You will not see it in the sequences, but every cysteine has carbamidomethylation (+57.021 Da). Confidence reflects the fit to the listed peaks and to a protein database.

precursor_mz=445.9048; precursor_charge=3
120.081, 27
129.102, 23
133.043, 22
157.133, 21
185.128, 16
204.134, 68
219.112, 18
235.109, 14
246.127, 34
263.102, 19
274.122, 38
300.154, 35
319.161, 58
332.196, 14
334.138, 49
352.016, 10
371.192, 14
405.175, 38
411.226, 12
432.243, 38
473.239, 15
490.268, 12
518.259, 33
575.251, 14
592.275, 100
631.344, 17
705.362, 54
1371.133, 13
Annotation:
204.13,y2+ +GK
319.16,y3+ +D
432.24,y4+ +L
592.28,y5+ +C
705.36,y6+ +L
185.13,b2+ +LA
300.15,b3+ +D
518.26,b5+ +FA
631.34,b6+ +L
129.10,y1-H2O+
575.25,y5-NH3+
157.13,a2+
490.27,a5+
219.11,int. FA
235.11,int. DF-CO
246.13,int. LC-CO
263.10,int. DF
274.12,int. LC
332.20,int. FAL
334.14,int. ADF
405.18,int. ADFA
120.08,imm. F
133.04,imm. C(cam)
Call: LADFALLCLDGK
How sure: 0.99
Alternatives: nothing close
PTMs: only the fixed ones | Error: +1.6 ppm | Share of listed intensity explained: 92% | Bond coverage: 8 of 11 | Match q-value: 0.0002 | Protein: Lactotransferrin (LTF, P02788) | Position in protein: 587-598 | Neutral mass: 1334.693 Da | Order not shown by the fragments: L1-A2, F4-A5, G11-K12

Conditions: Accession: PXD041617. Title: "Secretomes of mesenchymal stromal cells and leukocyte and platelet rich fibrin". Sample species: Homo sapiens. Sample conditions: material: L-PRF conditioned medium; extract: conditioned medium, 3 kDa ultrafiltration. For digestion, trypsin was used. Spectra were recorded on LTQ Orbitrap Elite using HCD fragmentation.